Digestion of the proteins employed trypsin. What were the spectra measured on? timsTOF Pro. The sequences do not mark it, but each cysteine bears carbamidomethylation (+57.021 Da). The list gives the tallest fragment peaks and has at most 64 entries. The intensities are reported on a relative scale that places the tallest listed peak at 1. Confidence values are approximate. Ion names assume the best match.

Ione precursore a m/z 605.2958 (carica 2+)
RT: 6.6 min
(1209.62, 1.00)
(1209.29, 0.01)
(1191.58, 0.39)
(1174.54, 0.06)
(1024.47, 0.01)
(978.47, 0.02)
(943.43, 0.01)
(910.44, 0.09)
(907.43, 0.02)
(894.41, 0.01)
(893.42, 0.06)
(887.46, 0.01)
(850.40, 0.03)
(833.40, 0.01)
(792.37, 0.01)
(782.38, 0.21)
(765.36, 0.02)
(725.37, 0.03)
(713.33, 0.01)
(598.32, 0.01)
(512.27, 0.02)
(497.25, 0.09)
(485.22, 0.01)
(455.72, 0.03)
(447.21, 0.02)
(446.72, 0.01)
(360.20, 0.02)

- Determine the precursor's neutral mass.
  First m/z − 1.00728, then × 2: 1208.577 Da.

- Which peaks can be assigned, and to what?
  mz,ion
782.38,y7+
497.25,y4+
910.44,y8+
893.42,y8-NH3+
850.40,b8+
725.37,y6+
455.72,y8++
360.20,y3+
765.36,y7-NH3+
447.21,y8-NH3++
978.47,b9+
512.27,y9++
446.72,y8-H2O++
485.22,b5+

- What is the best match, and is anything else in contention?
  1. EGLQGEVHQGR - high

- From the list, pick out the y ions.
  y3, y4, y6, y7, y8 and y9.

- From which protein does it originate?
  RRM domain-containing protein (PDIGIT_LOCUS9093, A0A9W4XL55), residues 153 to 163.

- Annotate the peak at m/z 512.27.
  m/z 512.27 represents y9++, namely the last 9 residues (LQGEVHQGR), charge 2+.

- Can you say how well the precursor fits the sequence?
  Taking 605.3022 as the calculated m/z, the error equals -10.5 ppm.